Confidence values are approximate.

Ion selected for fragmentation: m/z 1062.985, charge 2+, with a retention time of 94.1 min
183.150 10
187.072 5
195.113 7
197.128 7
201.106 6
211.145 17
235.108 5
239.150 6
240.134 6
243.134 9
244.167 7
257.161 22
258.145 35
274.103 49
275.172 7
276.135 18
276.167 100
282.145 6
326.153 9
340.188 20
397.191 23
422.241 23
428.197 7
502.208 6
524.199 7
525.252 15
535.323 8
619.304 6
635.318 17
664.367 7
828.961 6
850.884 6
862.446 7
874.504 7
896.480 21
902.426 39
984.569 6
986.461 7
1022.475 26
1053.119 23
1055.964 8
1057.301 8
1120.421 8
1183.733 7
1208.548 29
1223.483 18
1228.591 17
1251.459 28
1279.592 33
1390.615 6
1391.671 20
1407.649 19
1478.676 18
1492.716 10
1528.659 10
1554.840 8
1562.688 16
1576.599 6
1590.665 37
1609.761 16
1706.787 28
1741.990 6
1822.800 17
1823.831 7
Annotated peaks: {"235.108": "b_2", "276.167": "y_2", "282.145": "internal SPP", "326.153": "internal PPM", "397.191": "internal PPMA", "428.197": "internal PMAQ", "525.252": "internal PPMAQ", "635.318": "y_5", "862.446": "y_7", "902.426": "y_15(2+)", "1022.475": "y_8", "1208.548": "y_9", "1279.592": "y_10", "1390.615": "y_11-NH3", "1407.649": "y_11", "1478.676": "y_12", "1706.787": "y_14"}
Putative IDs: {"YASPPMAQAWC(cam)QVMLDTR": 0.99}
Molecular formula: C92H141N25O27S3
Theoretical neutral mass: 2123.9591 Da
Share of listed intensity explained: 39%
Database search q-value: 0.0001
Measured neutral mass: 2123.955 Da

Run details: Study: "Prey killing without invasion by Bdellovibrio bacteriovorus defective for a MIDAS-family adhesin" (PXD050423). Urea denaturation, TCEP reduction, chloroacetamide alkylation, LysC and trypsin digestion, C18 stage-tip desalting; nanoLC (C18, 120 min gradient) on Q Exactive, DDA, HCD. Conditions of this sample: organism: Escherichia coli prey with Bdellovibrio bacteriovorus predator; strain: B. bacteriovorus HD100 Δbd0875 on E. coli S17-1; material: empty bdelloplasts enriched by Percoll gradient; genotype: predator deletion of bd0875 (MIDAS adhesin). enzyme=trypsin. The peptide ions were fragmented by HCD; the mass spectrometer was Q Exactive.